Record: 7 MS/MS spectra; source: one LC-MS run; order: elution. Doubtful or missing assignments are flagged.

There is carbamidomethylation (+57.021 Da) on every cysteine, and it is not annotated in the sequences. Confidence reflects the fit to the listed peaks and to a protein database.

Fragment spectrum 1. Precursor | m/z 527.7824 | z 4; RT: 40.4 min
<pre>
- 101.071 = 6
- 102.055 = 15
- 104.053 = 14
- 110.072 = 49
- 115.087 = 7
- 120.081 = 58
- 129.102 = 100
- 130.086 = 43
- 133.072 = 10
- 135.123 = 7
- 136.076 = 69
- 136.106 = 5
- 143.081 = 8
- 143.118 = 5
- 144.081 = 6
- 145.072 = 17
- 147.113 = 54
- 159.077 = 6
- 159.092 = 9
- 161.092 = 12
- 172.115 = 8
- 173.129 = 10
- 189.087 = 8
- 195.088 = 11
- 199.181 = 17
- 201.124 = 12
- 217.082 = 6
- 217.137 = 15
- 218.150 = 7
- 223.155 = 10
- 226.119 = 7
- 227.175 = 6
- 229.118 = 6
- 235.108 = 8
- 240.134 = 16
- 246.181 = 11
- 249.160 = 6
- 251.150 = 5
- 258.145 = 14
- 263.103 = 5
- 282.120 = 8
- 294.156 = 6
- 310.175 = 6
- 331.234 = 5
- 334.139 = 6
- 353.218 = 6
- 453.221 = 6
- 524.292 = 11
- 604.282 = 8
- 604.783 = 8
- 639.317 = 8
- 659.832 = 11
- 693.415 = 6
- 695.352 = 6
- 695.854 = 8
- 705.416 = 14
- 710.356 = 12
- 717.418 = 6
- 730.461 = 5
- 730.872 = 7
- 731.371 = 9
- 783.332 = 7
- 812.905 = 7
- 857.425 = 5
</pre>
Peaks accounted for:
ion	m/z
y1 +K	147.11
y2 +A	218.15
y3 +I	331.23
y6 +KRD	730.46
y11++	659.83
y12++ +A	695.35
y13++ +A	730.87
b2 +IL	227.18
y1-H2O	129.10
y1-NH3	130.09
y2-NH3	201.12
b4-H2O	353.22
a2	199.18
int(LGS-H2O)	240.13
int(LGS)	258.15
imm. Q	101.07
imm. E	102.06
imm. Y	136.08
y12++ 13C	695.85
y13++ 13C	731.37
Putative IDs: {"ILGSLYAASEDQEKRDIAK with an M+1 precursor": "good, 90%"}
PTMs: none

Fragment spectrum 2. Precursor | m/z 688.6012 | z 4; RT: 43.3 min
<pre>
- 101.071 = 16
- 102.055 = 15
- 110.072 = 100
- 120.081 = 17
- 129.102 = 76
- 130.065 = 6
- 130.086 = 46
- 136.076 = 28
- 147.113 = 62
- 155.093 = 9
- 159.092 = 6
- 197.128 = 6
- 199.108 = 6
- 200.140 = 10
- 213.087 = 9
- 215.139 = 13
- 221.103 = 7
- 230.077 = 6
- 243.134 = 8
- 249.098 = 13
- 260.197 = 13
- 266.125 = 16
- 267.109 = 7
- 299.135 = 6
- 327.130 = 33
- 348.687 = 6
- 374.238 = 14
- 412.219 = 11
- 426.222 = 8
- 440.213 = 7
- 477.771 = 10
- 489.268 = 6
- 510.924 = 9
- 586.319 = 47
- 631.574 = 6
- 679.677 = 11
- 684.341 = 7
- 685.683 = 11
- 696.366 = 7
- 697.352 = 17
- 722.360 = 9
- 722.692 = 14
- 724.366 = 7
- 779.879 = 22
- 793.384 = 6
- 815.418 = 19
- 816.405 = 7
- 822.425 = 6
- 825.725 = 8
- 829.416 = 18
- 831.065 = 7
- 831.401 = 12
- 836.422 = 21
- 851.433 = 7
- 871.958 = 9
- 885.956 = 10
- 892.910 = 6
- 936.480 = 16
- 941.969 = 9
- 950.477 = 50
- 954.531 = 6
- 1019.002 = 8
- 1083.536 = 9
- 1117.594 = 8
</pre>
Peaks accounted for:
ion	m/z
y1 +K	147.11
y2 +I	260.20
y3 +N	374.24
y4 +D	489.27
y5 +P	586.32
y7 +HQ	851.43
y7++	426.22
b13++	779.88
b14++ +V	829.42
b15++ +L	885.96
b16++ +E	950.48
b17++ +H	1019.00
b17+++	679.68
b18+++ +Q	722.36
b21+++ +PDN	831.07
y1-H2O	129.10
y1-NH3	130.09
y6-H2O	696.37
y6-NH3	697.35
y6-H2O++	348.69
b16-NH3++	941.97
int(PD)	213.09
int(LE-CO)	215.14
int(DN)	230.08
int(LE)	243.13
int(EH-H2O)	249.10
int(HQ)	266.13
int(EH)	267.11
int(PDN)	327.13
int(PDNI)	440.21
imm. Q	101.07
imm. E	102.06
imm. H	110.07
imm. Y	136.08
b18+++ 13C	722.69
b21+++ 13C	831.40
Putative IDs: {"LDHYRAALRSCSQVLEHQPDNIK with an M+1 precursor": "good, 90%"}
PTMs: only the fixed ones

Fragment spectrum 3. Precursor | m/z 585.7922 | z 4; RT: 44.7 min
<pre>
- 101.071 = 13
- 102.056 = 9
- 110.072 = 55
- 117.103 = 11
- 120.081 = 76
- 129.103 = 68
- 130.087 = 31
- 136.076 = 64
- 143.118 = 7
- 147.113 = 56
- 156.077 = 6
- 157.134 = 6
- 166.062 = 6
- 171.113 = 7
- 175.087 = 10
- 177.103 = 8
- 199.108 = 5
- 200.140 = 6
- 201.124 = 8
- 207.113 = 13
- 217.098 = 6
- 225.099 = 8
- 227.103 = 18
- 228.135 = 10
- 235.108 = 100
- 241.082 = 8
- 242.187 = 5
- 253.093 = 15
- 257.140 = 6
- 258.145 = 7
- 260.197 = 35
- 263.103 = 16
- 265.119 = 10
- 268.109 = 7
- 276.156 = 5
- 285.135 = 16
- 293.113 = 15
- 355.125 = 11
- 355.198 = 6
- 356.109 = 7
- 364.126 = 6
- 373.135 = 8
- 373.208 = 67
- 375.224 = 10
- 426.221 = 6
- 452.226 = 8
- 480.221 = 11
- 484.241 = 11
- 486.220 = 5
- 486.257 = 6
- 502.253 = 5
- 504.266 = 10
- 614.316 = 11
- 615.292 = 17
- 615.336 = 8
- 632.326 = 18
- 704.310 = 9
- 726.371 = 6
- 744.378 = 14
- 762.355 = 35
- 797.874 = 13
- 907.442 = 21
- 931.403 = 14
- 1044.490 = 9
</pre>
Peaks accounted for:
ion	m/z
y1 +K	147.11
y2 +L	260.20
y3 +D	375.22
y4 +E	504.27
y5 +Q	632.33
y6++ +I	373.21
b2 +VQ	228.14
b4 +DH	480.22
b9+++	355.20
b14++	762.36
b15++ +A	797.87
y1-H2O	129.10
y1-NH3	130.09
y2-H2O	242.19
y4-H2O	486.26
y5-H2O	614.32
a2	200.14
a4	452.23
int(QED-H2O)	355.13
int(QED)	373.14
int(IQED)	486.22
imm. Q	101.07
imm. E	102.06
imm. H	110.07
Putative IDs: {"VQDHLNSLRACGGDAIQEDLK with an M+1 precursor": "firm, 99%"}
PTMs: only the fixed ones

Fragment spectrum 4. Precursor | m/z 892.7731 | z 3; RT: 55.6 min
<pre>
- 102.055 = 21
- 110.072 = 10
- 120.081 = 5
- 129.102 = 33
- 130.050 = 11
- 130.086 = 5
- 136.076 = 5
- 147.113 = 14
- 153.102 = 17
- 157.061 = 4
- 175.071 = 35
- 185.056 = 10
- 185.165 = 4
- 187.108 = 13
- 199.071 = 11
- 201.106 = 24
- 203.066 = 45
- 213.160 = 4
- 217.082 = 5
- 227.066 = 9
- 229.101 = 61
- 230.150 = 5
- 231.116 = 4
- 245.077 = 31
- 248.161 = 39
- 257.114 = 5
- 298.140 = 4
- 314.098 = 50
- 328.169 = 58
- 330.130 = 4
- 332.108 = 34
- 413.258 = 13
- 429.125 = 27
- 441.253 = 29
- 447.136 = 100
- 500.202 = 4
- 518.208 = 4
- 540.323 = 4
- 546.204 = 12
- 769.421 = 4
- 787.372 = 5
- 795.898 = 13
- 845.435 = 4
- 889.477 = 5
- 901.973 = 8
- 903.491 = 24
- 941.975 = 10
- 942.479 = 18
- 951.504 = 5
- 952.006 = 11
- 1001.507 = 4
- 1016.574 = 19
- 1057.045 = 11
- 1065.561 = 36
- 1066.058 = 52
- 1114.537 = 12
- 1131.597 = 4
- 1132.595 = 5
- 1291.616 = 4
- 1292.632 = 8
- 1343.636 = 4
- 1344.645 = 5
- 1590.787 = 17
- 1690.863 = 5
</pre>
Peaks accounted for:
ion	m/z
y1 +K	147.11
y2 +T	248.16
y8	903.49
y9 +L	1016.57
y10 +D	1131.60
y14	1590.79
y14++	795.90
y15++ +V	845.44
y16++ +L	901.97
y17++ +V	951.50
y19++ +PM	1065.56
b2 +DS	203.07
b3 +E	332.11
b4 +D	447.14
b5 +V	546.20
y1-H2O	129.10
y1-NH3	130.09
y2-H2O	230.15
y19-NH3++	1057.05
b2-H2O	185.06
b3-H2O	314.10
b4-H2O	429.13
a2	175.07
a5	518.21
int(VL-CO)	185.17
int(SE-H2O)	199.07
int(PM-CO)	201.11
int(VL)	213.16
int(SE)	217.08
int(ED-H2O)	227.07
int(PM)	229.10
int(MV)	231.12
int(ED)	245.08
int(VPM)	328.17
int(PMVL)	441.25
int(PMVLV)	540.32
imm. E	102.06
y17++ 13C	952.01
y19++ 13C	1066.06
y10 13C	1132.60
Putative IDs: {"DSEDVPMVLVGNKCDLPSRTVDTK with an M+1 precursor": "firm, 99%"}
PTMs: only the fixed ones

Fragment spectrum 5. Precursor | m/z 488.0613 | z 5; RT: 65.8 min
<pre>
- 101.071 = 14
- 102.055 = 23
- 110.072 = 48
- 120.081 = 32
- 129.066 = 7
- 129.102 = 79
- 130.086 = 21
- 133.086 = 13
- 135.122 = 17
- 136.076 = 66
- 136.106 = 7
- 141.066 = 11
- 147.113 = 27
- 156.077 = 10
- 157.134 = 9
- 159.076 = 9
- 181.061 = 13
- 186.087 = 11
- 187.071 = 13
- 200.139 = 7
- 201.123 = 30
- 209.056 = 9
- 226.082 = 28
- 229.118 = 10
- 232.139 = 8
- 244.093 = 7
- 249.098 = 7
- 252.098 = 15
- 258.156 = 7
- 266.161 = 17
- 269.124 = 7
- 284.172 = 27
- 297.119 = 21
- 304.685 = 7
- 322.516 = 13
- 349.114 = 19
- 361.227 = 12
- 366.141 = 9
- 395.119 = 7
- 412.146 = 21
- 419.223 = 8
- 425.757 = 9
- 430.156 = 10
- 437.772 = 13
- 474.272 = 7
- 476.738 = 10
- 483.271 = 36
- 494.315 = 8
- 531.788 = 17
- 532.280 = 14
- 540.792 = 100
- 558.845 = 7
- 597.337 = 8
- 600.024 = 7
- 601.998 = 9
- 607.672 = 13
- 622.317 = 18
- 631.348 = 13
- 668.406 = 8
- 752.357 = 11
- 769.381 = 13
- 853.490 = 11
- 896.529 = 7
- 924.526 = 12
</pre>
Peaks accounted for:
ion	m/z
y1 +K	147.11
y2 +H	284.17
y6	769.38
y16+++	607.67
y17+++ +A	631.35
b2 +EN	244.09
b4 +AD	430.16
y1-H2O	129.10
y1-NH3	130.09
y2-H2O	266.16
y6-NH3	752.36
b2-H2O	226.08
b3-H2O	297.12
b4-H2O	412.15
a1	102.06
imm. Q	101.07
imm. H	110.07
Putative IDs: {"ENADLAGELRVLGQAKQEVEHK with an M+2 precursor": "good, 90%"}
PTMs: none

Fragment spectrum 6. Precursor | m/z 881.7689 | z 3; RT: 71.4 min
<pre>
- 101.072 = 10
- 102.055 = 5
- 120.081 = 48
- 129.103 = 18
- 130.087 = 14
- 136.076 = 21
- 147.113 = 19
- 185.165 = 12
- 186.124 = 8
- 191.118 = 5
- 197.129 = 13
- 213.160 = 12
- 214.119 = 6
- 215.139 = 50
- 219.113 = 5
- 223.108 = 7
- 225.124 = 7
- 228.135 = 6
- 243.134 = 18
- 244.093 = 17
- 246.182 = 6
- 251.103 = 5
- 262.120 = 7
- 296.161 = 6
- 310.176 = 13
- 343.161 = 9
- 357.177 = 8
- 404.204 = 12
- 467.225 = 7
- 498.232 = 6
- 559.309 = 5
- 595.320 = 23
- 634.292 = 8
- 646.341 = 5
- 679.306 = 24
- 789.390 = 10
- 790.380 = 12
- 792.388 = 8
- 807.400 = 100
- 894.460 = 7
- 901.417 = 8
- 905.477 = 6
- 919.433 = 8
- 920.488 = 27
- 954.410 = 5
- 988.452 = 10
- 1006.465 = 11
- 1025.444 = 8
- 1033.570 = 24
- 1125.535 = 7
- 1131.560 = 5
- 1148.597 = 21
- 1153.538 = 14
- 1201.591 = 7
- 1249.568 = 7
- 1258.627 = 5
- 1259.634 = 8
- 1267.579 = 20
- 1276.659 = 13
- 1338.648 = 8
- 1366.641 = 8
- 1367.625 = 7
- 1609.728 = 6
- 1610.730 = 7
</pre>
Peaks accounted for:
ion	m/z
y1 +K	147.11
y2 +Y	310.18
y4 +RE	595.32
y6 +PD	807.40
y6++	404.20
y7 +L	920.49
y8 +L	1033.57
y9 +D	1148.60
y10 +Q	1276.66
b2 +EL	243.13
b8	919.43
b9 +S	1006.47
b10 +F	1153.54
b11 +N	1267.58
b11++	634.29
b12 +V	1366.64
b14 +QD	1609.73
y1-H2O	129.10
y1-NH3	130.09
y6-H2O	789.39
y6-NH3	790.38
y9-NH3	1131.56
y10-NH3	1259.63
b2-H2O	225.12
b3-H2O	296.16
b6-H2O++	357.18
b8-H2O	901.42
b9-H2O	988.45
b11-H2O	1249.57
a1	102.06
a2	215.14
a10	1125.54
a12	1338.65
int(NV-CO)	186.12
int(NV)	214.12
int(VQ)	228.14
int(QD)	244.09
int(FN)	262.12
int(VQD)	343.16
int(PDRE)	498.23
imm. Q	101.07
imm. F	120.08
imm. Y	136.08
b14 13C	1610.73
Putative IDs: {"ELATCRSTSFNVQDLLPDREYK with an M+1 precursor": "firm, 99%"}
PTMs: only the fixed ones

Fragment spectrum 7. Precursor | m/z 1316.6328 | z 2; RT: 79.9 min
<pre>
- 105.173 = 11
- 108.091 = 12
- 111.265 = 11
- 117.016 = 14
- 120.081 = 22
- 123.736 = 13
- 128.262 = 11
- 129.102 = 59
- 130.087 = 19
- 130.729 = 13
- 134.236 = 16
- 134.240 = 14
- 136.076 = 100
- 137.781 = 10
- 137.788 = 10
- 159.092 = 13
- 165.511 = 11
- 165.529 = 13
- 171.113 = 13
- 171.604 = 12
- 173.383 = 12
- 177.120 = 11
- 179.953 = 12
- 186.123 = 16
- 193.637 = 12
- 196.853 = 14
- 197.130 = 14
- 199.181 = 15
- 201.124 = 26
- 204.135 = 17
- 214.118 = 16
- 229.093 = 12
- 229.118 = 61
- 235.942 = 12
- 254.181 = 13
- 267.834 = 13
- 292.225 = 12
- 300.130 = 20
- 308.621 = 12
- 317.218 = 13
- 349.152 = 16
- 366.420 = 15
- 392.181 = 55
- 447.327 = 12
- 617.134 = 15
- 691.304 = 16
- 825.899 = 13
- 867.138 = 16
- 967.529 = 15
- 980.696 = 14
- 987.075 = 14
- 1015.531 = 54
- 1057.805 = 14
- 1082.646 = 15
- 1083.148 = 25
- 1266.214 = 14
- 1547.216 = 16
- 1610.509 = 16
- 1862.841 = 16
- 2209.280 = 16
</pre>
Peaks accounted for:
ion	m/z
y9	1015.53
b2 +DL	229.12
b3 +Y	392.18
b6 +ANN	691.30
y1-H2O	129.10
y1-NH3	130.09
a2	201.12
int(ANN)	300.13
int(YAN)	349.15
imm. Y	136.08
Putative IDs: {"DLYANNVLSGGTTM[Oxidation]YPGIADRMQK with an M+1 precursor": "tentative, 60%"}

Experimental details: Species sampled: Mus musculus. The study measures protein turnover and expression of intestinal epithelial cell proteins in mice by in vivo stable isotope labelling over time. Five intestinal segments are compared, and germ-free mice are compared with conventionally raised mice. Conditions of this sample: fraction: SAX fraction pH 3. Protease used: trypsin. Spectra were acquired by HCD fragmentation.